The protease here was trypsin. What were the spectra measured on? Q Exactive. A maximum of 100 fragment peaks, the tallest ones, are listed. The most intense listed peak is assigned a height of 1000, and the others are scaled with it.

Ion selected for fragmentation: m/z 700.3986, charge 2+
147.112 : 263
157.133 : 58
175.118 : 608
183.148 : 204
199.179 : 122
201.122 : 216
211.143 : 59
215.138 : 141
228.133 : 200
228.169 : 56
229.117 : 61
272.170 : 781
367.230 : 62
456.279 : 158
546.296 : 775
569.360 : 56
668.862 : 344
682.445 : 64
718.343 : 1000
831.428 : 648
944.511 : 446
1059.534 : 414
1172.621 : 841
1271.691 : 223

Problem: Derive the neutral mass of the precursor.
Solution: 1398.783 Da = 2 × (m/z − 1.00728).

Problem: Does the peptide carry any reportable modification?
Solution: Nope.

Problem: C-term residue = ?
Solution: Arginine, R.

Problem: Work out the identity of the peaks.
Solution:
175.118,y1
546.296,y5
718.343,y7
831.428,y8
944.511,y9
1059.534,y10
1172.621,y11
1271.691,y12
228.169,b2
456.279,b4
569.360,b5
682.445,b6
211.143,b2-NH3
201.122,int LS
229.117,int LD

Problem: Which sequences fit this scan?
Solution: {"KVLDLIGDGLSNR": 0.99}

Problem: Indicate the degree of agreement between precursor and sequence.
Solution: Calculated m/z 700.3988 implies an error of -0.3 ppm.

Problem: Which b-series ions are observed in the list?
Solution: b2, b4, b5 and b6.

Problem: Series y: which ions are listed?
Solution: y1, y5, y7, y8, y9, y10, y11 and y12.